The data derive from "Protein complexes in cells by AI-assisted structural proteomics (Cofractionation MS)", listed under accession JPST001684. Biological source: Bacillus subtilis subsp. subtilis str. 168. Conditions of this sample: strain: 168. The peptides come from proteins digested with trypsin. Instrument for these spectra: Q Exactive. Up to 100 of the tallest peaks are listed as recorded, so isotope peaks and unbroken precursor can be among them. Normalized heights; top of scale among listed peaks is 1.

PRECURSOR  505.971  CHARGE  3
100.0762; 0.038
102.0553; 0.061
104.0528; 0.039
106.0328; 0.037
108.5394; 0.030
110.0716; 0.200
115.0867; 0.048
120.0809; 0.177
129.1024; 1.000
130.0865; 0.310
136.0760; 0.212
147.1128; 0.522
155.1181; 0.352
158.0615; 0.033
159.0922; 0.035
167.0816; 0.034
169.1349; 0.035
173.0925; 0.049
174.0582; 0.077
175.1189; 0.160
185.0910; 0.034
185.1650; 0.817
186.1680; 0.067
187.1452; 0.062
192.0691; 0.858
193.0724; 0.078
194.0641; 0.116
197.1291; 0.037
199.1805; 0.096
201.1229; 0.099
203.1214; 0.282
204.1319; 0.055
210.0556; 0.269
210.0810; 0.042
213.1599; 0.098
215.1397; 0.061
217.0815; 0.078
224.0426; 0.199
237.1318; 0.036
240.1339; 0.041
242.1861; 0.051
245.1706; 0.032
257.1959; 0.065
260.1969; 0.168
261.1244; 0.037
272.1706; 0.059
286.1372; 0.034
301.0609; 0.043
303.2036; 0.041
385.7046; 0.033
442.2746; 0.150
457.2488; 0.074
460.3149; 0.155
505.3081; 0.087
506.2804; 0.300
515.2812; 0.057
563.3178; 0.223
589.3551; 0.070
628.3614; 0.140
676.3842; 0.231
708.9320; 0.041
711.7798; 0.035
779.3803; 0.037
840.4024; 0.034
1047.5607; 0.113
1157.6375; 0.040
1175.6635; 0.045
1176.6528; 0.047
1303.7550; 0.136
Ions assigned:
m/z 102.0553: imm(E)
m/z 129.1024: y_1-H2O+
m/z 130.0865: y_1-NH3+
m/z 147.1128: y_1+
m/z 185.1650: a_2+
m/z 186.1680: a_2+ isotope
m/z 187.1452: y_3++
m/z 213.1599: b_2+
m/z 242.1861: y_2-H2O+
m/z 260.1969: y_2+
m/z 460.3149: y_4+
m/z 515.2812: y_9-H2O++
m/z 563.3178: b_10-H2O++
m/z 589.3551: y_5+
m/z 676.3842: y_6+
m/z 708.9320: y_12++
m/z 1047.5607: y_9+
m/z 1157.6375: y_10-H2O+
m/z 1175.6635: y_10+
m/z 1303.7550: y_11+
Interpretation: VIKKEELSESLLK
Probability: 50%
Not ruled out: VLKKEELSESLLK [50%]
Mass alone cannot separate the I and L versions.
Measured neutral mass: 1514.891 Da